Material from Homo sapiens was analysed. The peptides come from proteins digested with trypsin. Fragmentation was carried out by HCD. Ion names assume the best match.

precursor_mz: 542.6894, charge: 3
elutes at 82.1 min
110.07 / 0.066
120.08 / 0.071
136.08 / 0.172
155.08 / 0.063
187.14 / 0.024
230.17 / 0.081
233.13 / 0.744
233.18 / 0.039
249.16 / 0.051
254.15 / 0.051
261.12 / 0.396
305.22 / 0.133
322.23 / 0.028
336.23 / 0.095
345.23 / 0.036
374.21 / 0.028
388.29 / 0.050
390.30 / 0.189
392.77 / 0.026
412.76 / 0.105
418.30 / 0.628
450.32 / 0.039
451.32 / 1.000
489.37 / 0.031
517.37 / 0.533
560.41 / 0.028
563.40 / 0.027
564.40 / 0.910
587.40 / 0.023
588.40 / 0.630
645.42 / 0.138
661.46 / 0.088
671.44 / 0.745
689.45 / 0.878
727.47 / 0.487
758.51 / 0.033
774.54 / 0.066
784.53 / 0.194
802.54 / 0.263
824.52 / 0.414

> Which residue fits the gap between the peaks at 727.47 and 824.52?
Here the gap is 97.05, a match for proline (P) with its residue mass of 97.05.

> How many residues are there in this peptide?
A total of 9 residues.

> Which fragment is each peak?
451.32 -> y1+ +K(+304.21) | 564.40 -> y2+ +I | 727.47 -> y3+ +Y | 824.52 -> y4+ +P | 412.76 -> y4++ | 418.30 -> b1+ +(+304.21)-I | 517.37 -> b2+ +V | 588.40 -> b3+ +A | 689.45 -> b4+ +T | 802.54 -> b5+ +L | 671.44 -> b4-H2O+ | 784.53 -> b5-H2O+ | 390.30 -> a1+ | 489.37 -> a2+ | 560.41 -> a3+ | 661.46 -> a4+ | 774.54 -> a5+ | 233.13 -> int. PY-CO | 261.12 -> int. PY | 374.21 -> int. LPY | 136.08 -> imm Y | 305.22 -> intact tag

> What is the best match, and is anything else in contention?
(+304.21)-IVATLPYIK(+304.21)
Probability correct: 99%

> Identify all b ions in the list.
b1, b2, b3, b4 and b5.

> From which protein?
DNA-directed RNA polymerase II subunit RPB2 (POLR2B, P30876), residues 256 to 264.